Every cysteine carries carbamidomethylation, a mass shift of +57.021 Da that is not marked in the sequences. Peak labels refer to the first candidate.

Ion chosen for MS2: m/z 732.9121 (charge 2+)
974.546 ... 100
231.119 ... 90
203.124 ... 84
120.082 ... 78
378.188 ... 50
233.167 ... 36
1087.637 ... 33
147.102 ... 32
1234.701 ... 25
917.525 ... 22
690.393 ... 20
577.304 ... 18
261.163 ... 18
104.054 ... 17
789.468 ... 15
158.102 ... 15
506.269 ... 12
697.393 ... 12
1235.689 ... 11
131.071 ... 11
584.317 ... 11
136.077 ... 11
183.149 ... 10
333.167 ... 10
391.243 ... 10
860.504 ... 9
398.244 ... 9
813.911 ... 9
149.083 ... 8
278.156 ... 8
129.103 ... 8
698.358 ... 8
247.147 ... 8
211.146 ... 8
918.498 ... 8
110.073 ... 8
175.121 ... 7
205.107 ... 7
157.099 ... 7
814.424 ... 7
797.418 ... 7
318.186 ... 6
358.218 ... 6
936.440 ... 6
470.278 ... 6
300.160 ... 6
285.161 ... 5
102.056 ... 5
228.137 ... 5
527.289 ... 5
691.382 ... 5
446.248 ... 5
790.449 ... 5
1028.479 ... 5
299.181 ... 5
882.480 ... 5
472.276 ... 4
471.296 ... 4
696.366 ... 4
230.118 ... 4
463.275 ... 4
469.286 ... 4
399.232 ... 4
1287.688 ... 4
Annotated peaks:
* 278.156 = y2
* 391.243 = y3
* 506.269 = y4
* 577.304 = y5
* 690.393 = y6
* 789.468 = y7
* 860.504 = y8
* 917.525 = y9
* 974.546 = y10
* 1087.637 = y11
* 1234.701 = y12
* 231.119 = b2
* 378.188 = b3
* 129.103 = y1-H2O
* 203.124 = a2
* 228.137 = LGG internal
* 233.167 = FL-CO internal
* 247.147 = VF internal
* 261.163 = FL internal
* 285.161 = GGAV internal
* 300.160 = LAD internal
* 318.186 = FLG internal
* 104.054 = imm(M)
* 120.082 = imm(F)
Candidates, best first:
1. MVFLGGAVLADIMK 99%
Cleavages seen: 11 of 13
Source protein: Actin-related protein 2 (ACTR2, P61160)
Location: 353-366
Taxon: Homo sapiens
Neutral mass: 1463.810 Da
Residues the ladder does not order: M1-V2, M13-K14

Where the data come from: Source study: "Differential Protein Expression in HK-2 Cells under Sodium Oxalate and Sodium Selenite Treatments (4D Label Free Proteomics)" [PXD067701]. Taxonomy: Homo sapiens. Sample conditions: strain: HK-2; material: cells. Proteins were digested with trypsin. Instrument used: Q Exactive. Fragmentation used: HCD.